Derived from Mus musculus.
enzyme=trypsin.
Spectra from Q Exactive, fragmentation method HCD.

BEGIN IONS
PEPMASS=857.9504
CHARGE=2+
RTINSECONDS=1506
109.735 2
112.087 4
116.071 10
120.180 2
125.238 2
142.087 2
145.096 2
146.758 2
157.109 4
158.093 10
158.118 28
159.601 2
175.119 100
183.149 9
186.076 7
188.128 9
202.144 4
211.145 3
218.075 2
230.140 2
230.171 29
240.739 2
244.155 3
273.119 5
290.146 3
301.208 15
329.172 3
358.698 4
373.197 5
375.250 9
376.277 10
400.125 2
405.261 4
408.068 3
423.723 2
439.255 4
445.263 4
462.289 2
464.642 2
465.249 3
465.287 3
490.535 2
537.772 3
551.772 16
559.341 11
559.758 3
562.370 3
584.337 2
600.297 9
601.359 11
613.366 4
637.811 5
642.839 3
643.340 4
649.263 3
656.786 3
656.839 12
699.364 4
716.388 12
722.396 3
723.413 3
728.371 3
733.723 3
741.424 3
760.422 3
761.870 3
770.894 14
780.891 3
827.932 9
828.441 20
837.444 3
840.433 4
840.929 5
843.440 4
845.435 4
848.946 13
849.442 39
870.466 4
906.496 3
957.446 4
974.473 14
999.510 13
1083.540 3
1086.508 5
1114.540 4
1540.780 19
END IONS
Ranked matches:
  [TMT6plex]-AGSRDEEQPLLDR	0.99
PTMs: a TMT 6/10/11-plex tag on the N-terminus; Monoisotopic mass: 1713.8849 Da; Precursor mass error: +0.8 ppm; Intensity explained: 61%; Bond coverage: 11 of 12; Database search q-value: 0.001; From protein: SUN domain-containing protein 1 (Sun1, Q9D666); Protein positions: 598-610
Assigned peaks:
175.119  y1 +R
290.146  y2 +D
613.366  y5 +PLL
741.424  y6 +Q
870.466  y7 +E
999.510  y8 +E
1114.540  y9 +D
301.208  b1 +[TMT6plex]-A
445.263  b3 +GS
601.359  b4 +R
716.388  b5 +D
845.435  b6 +E
974.473  b7 +E
551.772  b8++ +Q
600.297  b9++ +P
656.839  b10++ +L
1540.780  b12 +LD
770.894  b12++
157.109  y1-H2O
158.093  y1-NH3
273.119  y2-NH3
723.413  y6-H2O
584.337  b4-NH3
699.364  b5-NH3
957.446  b7-NH3
848.946  p-H2O++
849.442  p-NH3++
183.149  internal PL-CO
211.145  internal PL
439.255  internal PLLD
112.087  immonium R-NH3
230.171  cleaved tag